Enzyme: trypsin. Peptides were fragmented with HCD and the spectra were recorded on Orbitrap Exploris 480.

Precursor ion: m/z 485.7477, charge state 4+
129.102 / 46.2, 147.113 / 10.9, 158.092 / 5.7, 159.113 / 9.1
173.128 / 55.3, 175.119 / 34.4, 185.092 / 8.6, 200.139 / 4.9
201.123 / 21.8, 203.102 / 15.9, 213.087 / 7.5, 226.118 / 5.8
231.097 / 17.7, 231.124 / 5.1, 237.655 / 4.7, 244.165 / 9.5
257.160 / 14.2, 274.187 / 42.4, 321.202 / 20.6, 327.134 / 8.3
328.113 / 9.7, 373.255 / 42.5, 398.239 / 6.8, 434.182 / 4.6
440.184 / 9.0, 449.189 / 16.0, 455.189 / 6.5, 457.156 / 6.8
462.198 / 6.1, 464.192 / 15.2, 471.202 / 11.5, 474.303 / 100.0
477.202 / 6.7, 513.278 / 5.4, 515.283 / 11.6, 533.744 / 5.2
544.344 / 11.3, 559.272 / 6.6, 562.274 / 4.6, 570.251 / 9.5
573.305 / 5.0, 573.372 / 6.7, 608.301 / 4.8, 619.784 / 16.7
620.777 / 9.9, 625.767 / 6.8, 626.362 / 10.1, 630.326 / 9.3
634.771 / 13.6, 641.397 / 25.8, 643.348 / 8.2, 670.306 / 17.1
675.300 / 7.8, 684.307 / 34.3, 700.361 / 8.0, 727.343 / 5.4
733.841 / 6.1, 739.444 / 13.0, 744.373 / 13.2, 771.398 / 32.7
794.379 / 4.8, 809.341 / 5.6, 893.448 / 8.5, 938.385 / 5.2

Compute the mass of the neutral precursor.
Mass (neutral) 1938.962 Da, computed as (m/z − 1.00728) × 4.

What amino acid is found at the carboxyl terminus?
Arginine, R.

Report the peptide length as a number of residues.
The peptide has 17 residues.

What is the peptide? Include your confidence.
VSDKESKHPDDEVTVVR
Reliability: 99%

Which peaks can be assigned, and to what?
- 158.09: y(1)-NH3
- 159.11: a(2)
- 175.12: y(1)
- 237.66: y(4)(2+)
- 257.16: y(2)-NH3
- 274.19: y(2)
- 328.11: internal PDD
- 373.26: y(3)
- 457.16: internal PDDE
- 474.30: y(4)
- 559.27: b(5)
- 562.27: b(10)(2+)
- 573.37: y(5)
- 619.78: b(11)(2+)
- 675.30: b(12)-H2O(2+)
- 684.31: b(12)(2+)
- 733.84: b(13)(2+)
- 893.45: b(8)-H2O
Likely also present: KMEALGNAPTAKPK, charge 3, m/z 485.94; its peaks: y(1) 147.11, y(2) 244.17, y(5) 544.34, b(5) 573.31, b(6) 630.33, y(6) 641.40, b(7) 744.37